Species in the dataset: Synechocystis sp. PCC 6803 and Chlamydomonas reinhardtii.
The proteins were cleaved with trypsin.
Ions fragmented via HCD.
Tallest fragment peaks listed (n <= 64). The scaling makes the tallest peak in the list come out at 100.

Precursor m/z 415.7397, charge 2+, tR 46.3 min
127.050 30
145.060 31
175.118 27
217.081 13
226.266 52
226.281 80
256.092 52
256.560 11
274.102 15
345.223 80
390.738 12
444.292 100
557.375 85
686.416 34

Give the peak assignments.
175.118 y1
345.223 y3
444.292 y4
557.375 y5
686.416 y6
145.060 b2
274.102 b3
127.050 b2-H2O
256.092 b3-H2O
217.081 int SE

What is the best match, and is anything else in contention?
GSELVGLR
Assignment confidence: 99%
Alternative assignments: n/a

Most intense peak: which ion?
m/z 444.292: y4, the last 4 residues (VGLR), charge 1+.

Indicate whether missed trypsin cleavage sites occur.
No site was missed.

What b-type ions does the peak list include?
b2 and b3.